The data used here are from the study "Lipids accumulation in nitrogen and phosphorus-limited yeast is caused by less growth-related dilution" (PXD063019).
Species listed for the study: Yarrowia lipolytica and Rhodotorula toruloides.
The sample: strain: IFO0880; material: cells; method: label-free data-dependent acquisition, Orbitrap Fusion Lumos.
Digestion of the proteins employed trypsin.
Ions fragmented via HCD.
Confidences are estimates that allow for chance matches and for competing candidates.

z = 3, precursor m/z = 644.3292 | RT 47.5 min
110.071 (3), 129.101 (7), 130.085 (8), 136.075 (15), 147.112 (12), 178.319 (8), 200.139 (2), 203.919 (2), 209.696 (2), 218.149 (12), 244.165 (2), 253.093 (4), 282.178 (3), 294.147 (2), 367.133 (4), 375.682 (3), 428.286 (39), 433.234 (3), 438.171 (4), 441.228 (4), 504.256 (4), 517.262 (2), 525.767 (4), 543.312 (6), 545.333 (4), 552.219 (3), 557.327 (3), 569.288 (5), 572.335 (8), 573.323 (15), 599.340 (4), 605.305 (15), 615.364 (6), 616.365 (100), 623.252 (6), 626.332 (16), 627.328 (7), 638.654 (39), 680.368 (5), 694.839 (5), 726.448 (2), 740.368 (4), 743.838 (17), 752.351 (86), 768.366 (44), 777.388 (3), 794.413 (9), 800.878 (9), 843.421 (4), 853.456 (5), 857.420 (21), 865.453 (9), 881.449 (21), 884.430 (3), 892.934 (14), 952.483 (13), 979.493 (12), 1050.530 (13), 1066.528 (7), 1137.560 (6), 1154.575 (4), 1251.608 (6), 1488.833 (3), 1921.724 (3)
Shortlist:
#1 RAFETYIANANHDPLAK | almost certain, 99%
Elemental formula: C86H131N25O26
Backbone bonds with an ion: 13 of 16
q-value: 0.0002
Order not shown by the fragments: R1-E4
Matched peaks: 110.071 = immonium H, 129.101 = y1-H2O, 130.085 = y1-NH3, 136.075 = immonium Y, 147.112 = y1, 200.139 = y2-H2O, 218.149 = y2, 253.093 = internal-HD, 282.178 = internal-PLA, 294.147 = b5-H2O 2+, 367.133 = internal-NHD, 375.682 = b6-H2O 2+, 428.286 = y4, 438.171 = internal-ANHD, 441.228 = b7 2+, 504.256 = b4, 525.767 = y10 2+, 543.312 = y5, 569.288 = b10 2+, 605.305 = b5, 638.654 = precursor-NH3 3+, 680.368 = y6, 694.839 = b12 2+, 740.368 = a6, 743.838 = b13-NH3 2+, 752.351 = b13 2+, 768.366 = b6, 777.388 = y7-NH3, 794.413 = y7, 800.878 = b14 2+, 843.421 = y15-H2O 2+, 853.456 = a7, 857.420 = b15 2+, 865.453 = y8, 881.449 = b7, 884.430 = b16-NH3 2+, 892.934 = b16 2+, 952.483 = b8, 979.493 = y9, 1050.530 = y10, 1066.528 = b9, 1137.560 = b10, 1251.608 = b11